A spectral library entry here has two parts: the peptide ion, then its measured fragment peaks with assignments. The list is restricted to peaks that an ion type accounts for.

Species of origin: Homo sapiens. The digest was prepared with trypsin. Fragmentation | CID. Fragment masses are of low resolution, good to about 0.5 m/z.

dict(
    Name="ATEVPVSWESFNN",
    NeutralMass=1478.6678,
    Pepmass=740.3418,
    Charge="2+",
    peaks={
    284.25: (4, "b3-H2O"),
    302.40: (5, "b3"),
    373.36: (3, "a4"),
    383.34: (3, "b4-H2O"),
    401.36: (18, "b4"),
    481.39: (14, "y4"),
    482.51: (3, "y4 isotope"),
    498.41: (4, "b5"),
    592.35: (4, "y5-H2O"),
    597.42: (25, "b6"),
    610.41: (29, "y5"),
    684.50: (16, "b7"),
    731.20: (35, "prec-H2O^2"),
    796.50: (17, "y6"),
    870.60: (41, "b8"),
    883.52: (39, "y7"),
    981.53: (5, "b9-H2O"),
    999.68: (21, "b9"),
    1062.63: (6, "y9-NH3"),
    1079.63: (100, "y9"),
    1080.68: (7, "y9 isotope"),
    1086.75: (6, "b10"),
    1233.67: (5, "b11"),
    1347.83: (4, "b12")
}
)
Assignment confidence: 99%